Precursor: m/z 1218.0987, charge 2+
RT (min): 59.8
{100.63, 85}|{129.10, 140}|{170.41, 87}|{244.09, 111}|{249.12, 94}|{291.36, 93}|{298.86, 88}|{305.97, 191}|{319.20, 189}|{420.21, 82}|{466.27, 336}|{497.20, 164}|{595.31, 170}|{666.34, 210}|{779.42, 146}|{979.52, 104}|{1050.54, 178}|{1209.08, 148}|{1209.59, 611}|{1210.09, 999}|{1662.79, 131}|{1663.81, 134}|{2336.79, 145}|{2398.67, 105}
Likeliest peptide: QAADQMKNQEQLAAELAEFTAK (confidence 90%)
Modifications: none
Calculated mass: 2434.1798 Da
Cleavages seen: 7 of 21
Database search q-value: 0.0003
Protein: Radixin (RDX, P35241)
Species: Homo sapiens
Precursor neutral mass: 2434.183 Da
Fragment annotation:
mz,ion
319.20,y3 +TAK
466.27,y4 +F
595.31,y5 +E
666.34,y6 +A
779.42,y7 +L
979.52,y9 +AE
1050.54,y10 +A
129.10,y1-H2O
497.20,b5-NH3
1209.59,prec-NH3++
244.09,DQ internal
249.12,FT internal
1210.09,prec-NH3++ M+1

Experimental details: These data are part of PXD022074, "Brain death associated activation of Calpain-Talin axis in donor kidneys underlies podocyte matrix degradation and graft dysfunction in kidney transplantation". The sample originates from Homo sapiens. The sample: run type: fraction series; material: kidney cortex biopsy, pooled; fraction: gel slice 10. Protein digestion was performed with trypsin. Spectra were acquired on Q Exactive HF.